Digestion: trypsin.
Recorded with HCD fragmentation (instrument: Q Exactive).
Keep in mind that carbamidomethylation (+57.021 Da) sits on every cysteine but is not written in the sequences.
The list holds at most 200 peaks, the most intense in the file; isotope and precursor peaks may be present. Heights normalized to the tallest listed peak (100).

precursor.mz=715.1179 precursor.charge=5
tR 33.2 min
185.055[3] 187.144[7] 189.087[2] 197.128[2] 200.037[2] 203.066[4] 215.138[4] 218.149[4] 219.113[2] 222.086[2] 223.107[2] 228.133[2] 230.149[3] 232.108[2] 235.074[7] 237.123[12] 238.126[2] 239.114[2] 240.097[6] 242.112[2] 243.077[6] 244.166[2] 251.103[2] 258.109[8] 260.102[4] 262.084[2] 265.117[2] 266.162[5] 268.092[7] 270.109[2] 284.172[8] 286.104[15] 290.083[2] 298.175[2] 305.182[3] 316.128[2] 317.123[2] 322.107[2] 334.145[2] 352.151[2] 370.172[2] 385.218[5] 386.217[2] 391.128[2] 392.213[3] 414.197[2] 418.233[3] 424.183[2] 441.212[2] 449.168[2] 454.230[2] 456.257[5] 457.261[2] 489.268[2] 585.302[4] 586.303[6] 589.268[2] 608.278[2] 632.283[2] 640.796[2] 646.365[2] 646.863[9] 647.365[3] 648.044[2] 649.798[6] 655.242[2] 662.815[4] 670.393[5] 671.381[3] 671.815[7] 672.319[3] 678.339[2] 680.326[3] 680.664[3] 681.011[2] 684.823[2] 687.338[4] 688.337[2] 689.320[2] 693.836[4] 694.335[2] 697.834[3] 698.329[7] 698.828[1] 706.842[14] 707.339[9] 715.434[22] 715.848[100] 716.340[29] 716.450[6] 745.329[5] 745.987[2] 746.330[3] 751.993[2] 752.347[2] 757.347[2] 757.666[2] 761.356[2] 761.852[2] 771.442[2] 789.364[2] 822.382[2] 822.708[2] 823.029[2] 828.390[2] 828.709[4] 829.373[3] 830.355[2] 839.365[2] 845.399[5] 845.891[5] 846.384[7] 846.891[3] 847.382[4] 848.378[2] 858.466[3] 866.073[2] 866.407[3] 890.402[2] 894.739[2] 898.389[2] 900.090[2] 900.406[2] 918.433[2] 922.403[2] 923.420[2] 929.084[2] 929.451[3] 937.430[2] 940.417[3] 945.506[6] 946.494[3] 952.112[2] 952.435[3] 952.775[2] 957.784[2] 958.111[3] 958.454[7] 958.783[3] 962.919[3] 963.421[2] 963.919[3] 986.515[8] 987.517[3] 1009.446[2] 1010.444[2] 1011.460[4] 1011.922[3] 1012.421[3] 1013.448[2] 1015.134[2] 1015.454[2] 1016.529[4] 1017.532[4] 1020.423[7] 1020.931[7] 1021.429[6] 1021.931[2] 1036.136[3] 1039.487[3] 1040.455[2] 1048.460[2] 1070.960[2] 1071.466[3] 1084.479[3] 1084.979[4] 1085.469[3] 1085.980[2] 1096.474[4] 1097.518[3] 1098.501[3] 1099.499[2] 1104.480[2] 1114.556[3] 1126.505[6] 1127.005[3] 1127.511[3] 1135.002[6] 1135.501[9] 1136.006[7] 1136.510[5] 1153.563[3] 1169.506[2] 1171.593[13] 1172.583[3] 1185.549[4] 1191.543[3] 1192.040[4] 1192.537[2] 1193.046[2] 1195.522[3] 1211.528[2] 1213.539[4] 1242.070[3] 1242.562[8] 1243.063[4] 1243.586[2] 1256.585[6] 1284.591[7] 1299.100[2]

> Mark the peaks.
[(284.17, "y(2)"), (385.22, "y(3)"), (456.26, "y(4)"), (585.30, "y(5)"), (745.33, "y(6)"), (846.38, "y(7)"), (1009.45, "y(8)"), (1096.47, "y(9)"), (752.35, "y(12)(2+)"), (898.39, "y(14)(2+)"), (962.92, "y(15)(2+)"), (1020.42, "y(16)(2+)"), (1084.48, "y(17)(2+)"), (1135.00, "y(18)(2+)"), (1191.54, "y(19)(2+)"), (1242.07, "y(20)(2+)"), (828.39, "y(20)(3+)"), (866.07, "y(21)(3+)"), (957.78, "y(24)(3+)"), (203.07, "b(2)"), (266.16, "y(2)-H2O"), (1011.92, "y(16)-NH3(2+)"), (1126.51, "y(18)-NH3(2+)"), (185.06, "b(2)-H2O"), (286.10, "b(3)-H2O"), (449.17, "b(4)-H2O"), (1104.48, "b(19)-NH3(2+)"), (322.11, "internal-SM(ox)S"), (352.15, "internal-STY"), (391.13, "internal-TCE"), (457.26, "y(4) 13C"), (746.33, "y(6) 13C"), (847.38, "y(7) 13C"), (848.38, "y(7) 13C2"), (866.41, "y(21)(3+) 13C"), (958.11, "y(24)(3+) 13C"), (963.42, "y(15)(2+) 13C"), (963.92, "y(15)(2+) 13C2"), (1010.44, "y(8) 13C"), (1012.42, "y(16)-NH3(2+) 13C"), (1020.93, "y(16)(2+) 13C"), (1021.43, "y(16)(2+) 13C2"), (1021.93, "y(16)(2+) 13C3"), (1084.98, "y(17)(2+) 13C"), (1127.01, "y(18)-NH3(2+) 13C"), (1127.51, "y(18)-NH3(2+) 13C2"), (1135.50, "y(18)(2+) 13C"), (1136.01, "y(18)(2+) 13C2"), (1136.51, "y(18)(2+) 13C3"), (1192.04, "y(19)(2+) 13C"), (1192.54, "y(19)(2+) 13C2"), (1193.05, "y(19)(2+) 13C3"), (1242.56, "y(20)(2+) 13C"), (1243.06, "y(20)(2+) 13C2")]

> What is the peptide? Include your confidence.
DSTYSM(ox)SSTLTLTKDEYERHNSYTCEATHK, probability 99%

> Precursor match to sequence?
The m/z should be 715.1176 in theory, so the error is +0.5 ppm.